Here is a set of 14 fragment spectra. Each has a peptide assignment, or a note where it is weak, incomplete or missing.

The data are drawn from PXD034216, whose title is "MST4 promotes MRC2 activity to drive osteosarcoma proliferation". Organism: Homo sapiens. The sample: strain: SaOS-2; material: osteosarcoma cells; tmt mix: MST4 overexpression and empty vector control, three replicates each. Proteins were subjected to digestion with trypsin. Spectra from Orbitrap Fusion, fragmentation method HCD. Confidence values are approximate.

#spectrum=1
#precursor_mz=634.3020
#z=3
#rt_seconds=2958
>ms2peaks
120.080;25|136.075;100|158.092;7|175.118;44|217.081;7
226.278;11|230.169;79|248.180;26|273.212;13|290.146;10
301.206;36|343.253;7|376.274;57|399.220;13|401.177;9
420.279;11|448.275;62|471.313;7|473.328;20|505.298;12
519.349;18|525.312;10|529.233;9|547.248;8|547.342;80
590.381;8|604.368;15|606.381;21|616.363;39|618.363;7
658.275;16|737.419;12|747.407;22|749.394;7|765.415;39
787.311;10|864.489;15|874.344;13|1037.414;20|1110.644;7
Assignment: [+229.1629]-AFVSMVYSEEGAE[-18.0106]DR
Conf.: 40%
Other possibilities: [+229.1629]-AFVSMVYSEE[-18.0106]GAEDR (30%); [+229.1629]-AFVSMVYS[-18.0106]EEGAEDR (5%); [+229.1629]-AFVSMVYSE[-18.0106]EGAEDR (5%); other (20%)
Explained peaks (best match): 136.075 is imm Y | 547.342 is b3+ | 230.169 is intact tag | 448.275 is b2+ | 175.118 is y1+ | 616.363 is b4-H2O+ | 765.415 is b5+ | 301.206 is b1+ | 120.080 is imm F | 747.407 is b5-H2O+ | 1037.414 is y9+ | 519.349 is a3+ | 658.275 is y6+ | 864.489 is b6+ | 874.344 is y8+ | 273.212 is a1+ | 737.419 is a5+ | 420.279 is a2+ | 290.146 is y2+ | 787.311 is y7+ | 401.177 is y3+ | 529.233 is y5+ | 158.092 is y1-NH3+ | 217.081 is SE internal

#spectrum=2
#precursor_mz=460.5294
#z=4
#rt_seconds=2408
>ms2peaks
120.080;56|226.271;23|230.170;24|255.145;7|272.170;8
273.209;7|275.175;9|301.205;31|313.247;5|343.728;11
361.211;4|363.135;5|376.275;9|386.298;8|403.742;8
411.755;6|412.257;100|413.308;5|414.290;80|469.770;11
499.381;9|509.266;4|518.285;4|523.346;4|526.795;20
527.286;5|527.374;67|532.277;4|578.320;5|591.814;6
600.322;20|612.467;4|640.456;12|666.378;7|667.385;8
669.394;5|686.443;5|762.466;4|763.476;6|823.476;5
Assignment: [+229.1629]-AILIFNN[+0.9840]HGK[+229.1629]PR
Conf.: 90%
Other possibilities: [+229.1629]-AILIFN[+0.9840]NHGK[+229.1629]PR (10%)
Mods: a TMT 6/10/11-plex tag on the N-terminus, deamidation on N7 and a TMT 6/10/11-plex tag on K10
Bonds covered: 9 of 11
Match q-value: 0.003
Explained peaks (best match): 412.257 is y5++ | 414.290 is b2+ | 527.374 is b3+ | 120.080 is imm F | 301.205 is b1+ | 230.170 is intact tag | 600.322 is y8++ | 526.795 is y7++ | 640.456 is b4+ | 343.728 is y4++ | 469.770 is y6++ | 499.381 is a3+ | 275.175 is y5+++ | 403.742 is y5-NH3++ | 272.170 is y2+ | 386.298 is a2+ | 255.145 is y2-NH3+ | 273.209 is a1+ | 591.814 is y8-NH3++ | 686.443 is y4+ | 518.285 is y7-NH3++

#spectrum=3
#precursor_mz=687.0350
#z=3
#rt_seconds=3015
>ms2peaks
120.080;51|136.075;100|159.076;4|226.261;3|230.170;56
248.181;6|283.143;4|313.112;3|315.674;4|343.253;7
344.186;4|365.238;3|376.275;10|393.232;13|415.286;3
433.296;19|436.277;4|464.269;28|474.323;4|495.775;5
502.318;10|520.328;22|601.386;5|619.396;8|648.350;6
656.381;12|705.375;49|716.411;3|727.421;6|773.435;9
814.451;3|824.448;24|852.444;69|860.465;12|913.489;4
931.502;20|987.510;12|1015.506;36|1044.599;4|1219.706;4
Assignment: [+229.1629]-YAPSGFYIASGD[-18.0106]VSGK[+229.1629]
Conf.: 85%
Other possibilities: other (15%)
Mods: a TMT 6/10/11-plex tag on the N-terminus, dehydration on D12 and a TMT 6/10/11-plex tag on K16
Bonds covered: 14 of 15
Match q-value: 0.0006
Explained peaks: 136.075 is imm Y | 852.444 is b6+ | 230.170 is intact tag | 120.080 is imm F | 705.375 is b5+ | 1015.506 is b7+ | 464.269 is b2+ | 824.448 is a6+ | 520.328 is y3+ | 931.502 is y8+ | 433.296 is y2+ | 393.232 is b1+ | 987.510 is a7+ | 860.465 is y7+ | 502.318 is y3-H2O+ | 376.275 is y1+ | 773.435 is y6+ | 619.396 is y4+ | 648.350 is b4+ | 601.386 is y4-H2O+ | 159.076 is AS internal | 436.277 is a2+ | 913.489 is y8-H2O+ | 415.286 is y2-H2O+ | 716.411 is y5+ | 313.112 is ASGD[-18.0106] internal | 365.238 is a1+

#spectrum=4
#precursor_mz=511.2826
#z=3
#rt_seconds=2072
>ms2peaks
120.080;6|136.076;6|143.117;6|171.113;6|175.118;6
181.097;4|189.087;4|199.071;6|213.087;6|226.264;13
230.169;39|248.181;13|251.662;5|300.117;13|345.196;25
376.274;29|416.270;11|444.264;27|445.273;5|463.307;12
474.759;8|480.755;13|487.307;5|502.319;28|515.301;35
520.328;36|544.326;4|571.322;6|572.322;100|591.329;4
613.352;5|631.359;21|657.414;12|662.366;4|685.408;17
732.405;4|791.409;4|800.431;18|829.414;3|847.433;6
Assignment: [+229.1629]-DVAGLDTE[-18.0106]GSK[+229.1629]
Conf.: 75%
Other possibilities: [+229.1629]-DVAGLDT[-18.0106]EGSK[+229.1629] (10%); other (15%)
Explained peaks (best match): 572.322 is b4+ | 230.169 is intact tag | 520.328 is y3+ | 515.301 is b3+ | 376.274 is y1+ | 502.319 is y3-H2O+ | 444.264 is b2+ | 345.196 is b1+ | 631.359 is y4+ | 800.431 is b6+ | 685.408 is b5+ | 657.414 is a5+ | 463.307 is y2+ | 416.270 is a2+ | 847.433 is y6+ | 143.117 is VA-CO internal | 171.113 is VA internal | 213.087 is TE[-18.0106] internal | 251.662 is y3-H2O++ | 613.352 is y4-H2O+ | 487.307 is a3+ | 544.326 is a4+ | 732.405 is y5+

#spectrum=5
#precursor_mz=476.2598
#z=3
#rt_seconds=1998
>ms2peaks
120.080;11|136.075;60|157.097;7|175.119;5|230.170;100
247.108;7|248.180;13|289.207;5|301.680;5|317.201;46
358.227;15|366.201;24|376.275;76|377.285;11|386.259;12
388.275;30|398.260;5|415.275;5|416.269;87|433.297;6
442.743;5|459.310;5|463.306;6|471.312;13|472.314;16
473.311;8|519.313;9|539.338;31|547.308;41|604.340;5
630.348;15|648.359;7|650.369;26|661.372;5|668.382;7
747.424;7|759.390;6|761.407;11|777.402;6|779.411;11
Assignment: [+229.1629]-SVMTEE[-18.0106]YK[+229.1629]
Conf.: 45%
Other possibilities: [+229.1629]-SVMTE[-18.0106]EYK[+229.1629] (40%); [+229.1629]-SVMT[-18.0106]EEYK[+229.1629] (5%)
Explained peaks (best match): 230.170 is intact tag | 416.269 is b2+ | 376.275 is y1+ | 136.075 is imm Y | 317.201 is b1+ | 547.308 is b3+ | 539.338 is y2+ | 388.275 is a2+ | 650.369 is y3+ | 630.348 is b4-H2O+ | 779.411 is y4+ | 761.407 is y4-H2O+ | 519.313 is a3+ | 648.359 is b4+ | 759.390 is b5-H2O+ | 777.402 is b5+ | 398.260 is b2-H2O+ | 289.207 is a1+

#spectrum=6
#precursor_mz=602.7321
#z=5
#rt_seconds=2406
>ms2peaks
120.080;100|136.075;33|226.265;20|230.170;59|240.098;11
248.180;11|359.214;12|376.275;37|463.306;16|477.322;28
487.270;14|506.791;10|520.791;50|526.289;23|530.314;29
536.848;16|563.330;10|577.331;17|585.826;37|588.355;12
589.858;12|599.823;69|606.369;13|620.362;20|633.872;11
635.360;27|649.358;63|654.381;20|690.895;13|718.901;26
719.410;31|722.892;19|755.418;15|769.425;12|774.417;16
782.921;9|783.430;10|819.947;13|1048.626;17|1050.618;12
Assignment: [+229.1629]-ERPPAPSSFVFQEETK[+229.1629]EQSK[+229.1629] as its M+1 isotope
Conf.: 99%
Mods: a TMT 6/10/11-plex tag on the N-terminus, a TMT 6/10/11-plex tag on K16 and a TMT 6/10/11-plex tag on K20
Bonds covered: 10 of 19
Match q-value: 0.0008
Explained peaks: 120.080 is imm F | 599.823 is b9++ | 649.358 is b10++ | 230.170 is intact tag | 376.275 is y1+ | 718.901 is y8++ | 526.289 is b8++ | 654.381 is y7++ | 722.892 is b11++ | 463.306 is y2+ | 774.417 is y9-NH3++ | 359.214 is b1+ | 589.858 is y6++ | 588.355 is ETK[+229.1629] internal

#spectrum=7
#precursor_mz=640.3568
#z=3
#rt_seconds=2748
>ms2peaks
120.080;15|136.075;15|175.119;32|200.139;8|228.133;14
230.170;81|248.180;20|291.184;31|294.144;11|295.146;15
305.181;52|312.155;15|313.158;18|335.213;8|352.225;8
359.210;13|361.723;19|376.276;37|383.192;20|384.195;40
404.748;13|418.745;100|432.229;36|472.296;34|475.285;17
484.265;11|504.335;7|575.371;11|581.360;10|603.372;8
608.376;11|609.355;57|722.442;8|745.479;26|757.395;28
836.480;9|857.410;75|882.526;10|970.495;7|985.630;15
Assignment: [+229.1629]-ELHINLIPNK[+100.0160]QDR
Conf.: 85%
Other possibilities: other (15%)
Mods: a TMT 6/10/11-plex tag on the N-terminus and succinylation on K10
Bonds covered: 8 of 12
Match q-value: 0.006
Explained peaks: 418.745 is b5++ | 230.170 is intact tag | 857.410 is y6+ | 609.355 is b3+ | 305.181 is b3++ | 472.296 is b2+ | 175.119 is y1+ | 361.723 is b4++ | 475.285 is b6++ | 228.133 is IN internal | 359.210 is b1+ | 581.360 is a3+ | 836.480 is b5+ | 200.139 is IN-CO internal | 722.442 is b4+ | 970.495 is y7+

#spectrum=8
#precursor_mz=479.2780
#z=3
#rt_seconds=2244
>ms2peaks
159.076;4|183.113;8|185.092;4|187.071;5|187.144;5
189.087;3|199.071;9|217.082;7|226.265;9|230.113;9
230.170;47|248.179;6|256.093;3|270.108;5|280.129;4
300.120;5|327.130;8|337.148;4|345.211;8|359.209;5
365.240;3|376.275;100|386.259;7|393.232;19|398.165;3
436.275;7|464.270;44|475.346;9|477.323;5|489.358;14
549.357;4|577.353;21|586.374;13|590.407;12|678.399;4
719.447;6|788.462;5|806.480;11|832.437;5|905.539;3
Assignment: [+229.1629]-YALTGD[-18.0106]EVK[+229.1629]
Conf.: 40%
Other possibilities: [+229.1629]-YALT[-18.0106]GDEVK[+229.1629] (35%); [+229.1629]-YALTGDE[-18.0106]VK[+229.1629] (15%); other (10%)
Explained peaks (best match): 376.275 is y1+ | 230.170 is intact tag | 464.270 is b2+ | 577.353 is b3+ | 393.232 is b1+ | 586.374 is y3-H2O+ | 475.346 is y2+ | 436.275 is a2+ | 832.437 is b6+ | 159.076 is TG internal | 549.357 is a3+ | 678.399 is b4+ | 365.240 is a1+ | 256.093 is TGD[-18.0106] internal

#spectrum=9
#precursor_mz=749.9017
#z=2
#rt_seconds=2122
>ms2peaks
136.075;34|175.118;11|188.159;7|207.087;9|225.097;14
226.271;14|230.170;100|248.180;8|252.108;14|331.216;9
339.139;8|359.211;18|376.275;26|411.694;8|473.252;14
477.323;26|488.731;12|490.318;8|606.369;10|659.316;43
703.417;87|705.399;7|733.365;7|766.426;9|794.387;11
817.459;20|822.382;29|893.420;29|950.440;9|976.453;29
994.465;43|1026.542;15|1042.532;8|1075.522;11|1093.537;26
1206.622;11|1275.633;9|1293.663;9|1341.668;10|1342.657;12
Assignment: [+229.1629]-ENPYFENK[+229.1629]
Conf.: 99%
Mods: a TMT 6/10/11-plex tag on the N-terminus and a TMT 6/10/11-plex tag on K8
Bonds covered: 5 of 7
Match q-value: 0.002
Explained peaks: 230.170 is intact tag | 136.075 is imm Y | 376.275 is y1+ | 359.211 is b1+ | 1026.542 is y6+ | 473.252 is b2+ | 331.216 is a1+ | 766.426 is y4+ | 490.318 is y2+ | 733.365 is b4+

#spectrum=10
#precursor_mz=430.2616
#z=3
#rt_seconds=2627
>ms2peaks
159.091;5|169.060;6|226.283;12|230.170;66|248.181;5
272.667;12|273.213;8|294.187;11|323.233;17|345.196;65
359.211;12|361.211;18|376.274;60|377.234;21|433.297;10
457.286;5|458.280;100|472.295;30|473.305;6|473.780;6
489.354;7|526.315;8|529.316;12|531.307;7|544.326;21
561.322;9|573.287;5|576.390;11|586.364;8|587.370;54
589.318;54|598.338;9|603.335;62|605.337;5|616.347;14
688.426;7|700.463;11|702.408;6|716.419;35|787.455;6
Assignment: [+229.1629]-DIMLAT[-18.0106]GK[+229.1629]
Conf.: 90%
Mods: a TMT 6/10/11-plex tag on the N-terminus, dehydration on T6 and a TMT 6/10/11-plex tag on K8
Bonds covered: 6 of 7
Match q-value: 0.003
Explained peaks: 458.280 is b2+ | 230.170 is intact tag | 345.196 is b1+ | 376.274 is y1+ | 589.318 is b3+ | 587.370 is y4+ | 294.187 is y4++ | 700.463 is y5+ | 433.297 is y2+ | 561.322 is a3+ | 702.408 is b4+

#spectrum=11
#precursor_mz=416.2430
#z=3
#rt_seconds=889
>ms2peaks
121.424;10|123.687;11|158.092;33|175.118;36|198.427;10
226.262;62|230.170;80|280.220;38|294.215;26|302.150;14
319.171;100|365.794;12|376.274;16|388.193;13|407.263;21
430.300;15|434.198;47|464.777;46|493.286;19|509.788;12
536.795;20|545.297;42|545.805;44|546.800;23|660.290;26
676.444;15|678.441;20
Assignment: [+229.1629]-K[+229.1629]PEN[+0.9840]GSR
Conf.: 99%
Mods: a TMT 6/10/11-plex tag on the N-terminus, a TMT 6/10/11-plex tag on K1 and deamidation on N4
Bonds covered: 5 of 6
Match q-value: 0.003
Explained peaks: 319.171 is y3+ | 230.170 is intact tag | 434.198 is y4+ | 464.777 is b4++ | 175.118 is y1+ | 158.092 is y1-NH3+ | 294.215 is b1++ | 660.290 is y6+ | 407.263 is b3++ | 493.286 is b5++

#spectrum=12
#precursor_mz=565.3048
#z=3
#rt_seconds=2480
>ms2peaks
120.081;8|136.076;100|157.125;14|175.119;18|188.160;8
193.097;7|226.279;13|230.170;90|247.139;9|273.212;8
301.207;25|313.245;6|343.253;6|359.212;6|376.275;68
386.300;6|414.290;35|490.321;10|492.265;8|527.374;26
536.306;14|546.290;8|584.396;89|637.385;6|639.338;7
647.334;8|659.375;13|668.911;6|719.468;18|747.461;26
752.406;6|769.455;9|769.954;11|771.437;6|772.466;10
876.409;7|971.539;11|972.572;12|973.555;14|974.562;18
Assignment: [+229.1629]-ALLGYADN[-17.0265]QC[+57.0215]K[+229.1629]
Conf.: 50%
Other possibilities: [+229.1629]-ALLGYADNQ[-17.0265]C[+57.0215]K[+229.1629] (25%); other (25%)
Explained peaks (best match): 136.076 is imm Y | 230.170 is intact tag | 584.396 is b4+ | 376.275 is y1+ | 414.290 is b2+ | 527.374 is b3+ | 747.461 is b5+ | 301.207 is b1+ | 719.468 is a5+ | 536.306 is y2+ | 647.334 is y3-NH3+ | 273.212 is a1+ | 876.409 is y5+ | 386.300 is a2+

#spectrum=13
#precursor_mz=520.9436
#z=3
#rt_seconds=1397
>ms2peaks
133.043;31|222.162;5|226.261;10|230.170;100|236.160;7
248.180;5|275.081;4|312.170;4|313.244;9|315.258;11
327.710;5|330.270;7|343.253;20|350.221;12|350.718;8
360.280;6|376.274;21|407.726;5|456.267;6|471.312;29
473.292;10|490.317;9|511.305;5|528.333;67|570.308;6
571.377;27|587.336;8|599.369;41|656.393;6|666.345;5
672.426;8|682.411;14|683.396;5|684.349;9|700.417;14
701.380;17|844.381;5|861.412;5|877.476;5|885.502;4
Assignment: [+229.1629]-LQGATC[+57.0215]NN[-17.0265]NK[+229.1629]
Conf.: 45%
Other possibilities: [+229.1629]-LQGATC[+57.0215]NNN[-17.0265]K[+229.1629] (30%); other (25%)
Explained peaks (best match): 230.170 is intact tag | 528.333 is b3+ | 599.369 is b4+ | 133.043 is imm C(cam) | 471.312 is b2+ | 571.377 is a4+ | 376.274 is y1+ | 343.253 is b1+ | 701.380 is y4+ | 700.417 is b5+ | 682.411 is b5-H2O+ | 315.258 is a1+ | 473.292 is y2-NH3+ | 490.317 is y2+ | 684.349 is y4-NH3+ | 587.336 is y3+ | 672.426 is a5+ | 570.308 is y3-NH3+ | 683.396 is b5-NH3+ | 511.305 is b3-NH3+ | 861.412 is y5+ | 844.381 is y5-NH3+ | 275.081 is C[+57.0215]N internal

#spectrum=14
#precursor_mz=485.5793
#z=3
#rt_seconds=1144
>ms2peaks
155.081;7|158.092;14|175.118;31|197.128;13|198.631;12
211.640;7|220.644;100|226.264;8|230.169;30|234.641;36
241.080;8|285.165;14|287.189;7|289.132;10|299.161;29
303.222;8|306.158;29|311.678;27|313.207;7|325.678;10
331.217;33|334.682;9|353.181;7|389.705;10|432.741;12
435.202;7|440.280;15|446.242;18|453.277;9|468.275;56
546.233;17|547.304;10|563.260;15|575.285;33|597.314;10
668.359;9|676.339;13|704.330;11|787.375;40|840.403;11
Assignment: [+229.1629]-THEAQ[-17.0265]IQEMR
Conf.: 75%
Other possibilities: other (25%)
Explained peaks: 468.275 is b2+ | 787.375 is y6+ | 234.641 is b2++ | 331.217 is b1+ | 575.285 is b8++ | 175.118 is y1+ | 230.169 is intact tag | 299.161 is b3++ | 306.158 is y2+ | 546.233 is y4-NH3+ | 440.280 is a2+ | 563.260 is y4+ | 158.092 is y1-NH3+ | 676.339 is y5+ | 840.403 is y7-H2O+ | 289.132 is y2-NH3+ | 597.314 is b3+ | 325.678 is b4-H2O++ | 334.682 is b4++ | 668.359 is b4+ | 303.222 is a1+ | 353.181 is Q[-17.0265]IQ internal | 435.202 is y3+